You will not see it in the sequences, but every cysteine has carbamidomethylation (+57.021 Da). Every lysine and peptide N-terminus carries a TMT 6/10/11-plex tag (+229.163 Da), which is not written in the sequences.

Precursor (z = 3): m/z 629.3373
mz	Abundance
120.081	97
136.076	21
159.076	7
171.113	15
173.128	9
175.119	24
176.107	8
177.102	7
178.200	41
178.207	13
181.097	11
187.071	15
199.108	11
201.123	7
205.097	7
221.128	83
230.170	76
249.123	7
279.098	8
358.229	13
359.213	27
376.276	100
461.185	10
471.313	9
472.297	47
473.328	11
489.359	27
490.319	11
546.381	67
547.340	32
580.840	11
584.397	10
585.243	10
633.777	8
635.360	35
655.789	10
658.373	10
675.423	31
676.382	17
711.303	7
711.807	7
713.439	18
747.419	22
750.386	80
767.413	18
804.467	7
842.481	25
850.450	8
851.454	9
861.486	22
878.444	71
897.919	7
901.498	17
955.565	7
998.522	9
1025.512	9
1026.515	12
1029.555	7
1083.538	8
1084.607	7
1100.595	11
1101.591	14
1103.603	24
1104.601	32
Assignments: 376.276 -> y1 +K | 489.359 -> y2 +L | 546.381 -> y3 +G | 675.423 -> y4 +E | 804.467 -> y5 +E | 861.486 -> y6 +G | 359.213 -> b1 +E | 472.297 -> b2 +I | 635.360 -> b3 +Y | 750.386 -> b4 +D | 878.444 -> b5 +Q | 1025.512 -> b6 +F | 850.450 -> a5 | 159.076 -> int(GE-CO) | 171.113 -> int(GL) | 177.102 -> int(FG-CO) | 187.071 -> int(GE) | 205.097 -> int(FG) | 279.098 -> int(YD) | 120.081 -> immonium F | 136.076 -> immonium Y | 230.170 -> cleaved tag | 851.454 -> a5 M+1
Best match: EIYDQFGEEGLK 0.99
Modified residues: only the fixed ones | Theoretical neutral mass: 1884.9875 Da | Precursor mass error: +1.4 ppm | Bonds covered: 11 of 11 | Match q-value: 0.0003 | Protein: DnaJ homolog subfamily B member 4 (Dnajb4, Q9D832) | Protein's organism: Mus musculus | Order not fixed by the main ion series: none

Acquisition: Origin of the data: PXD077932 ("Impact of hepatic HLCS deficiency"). Species of origin: Mus musculus. Sample conditions: run type: fraction series; material: liver; genotype: Hlcs floxed; time: 24 h fasted; tmt mix: eGFP-injected control and iCre-injected Hlcs liver knockout; fraction: 16. The peptides result from digestion with trypsin. Spectra from Orbitrap Fusion Lumos, fragmentation method HCD.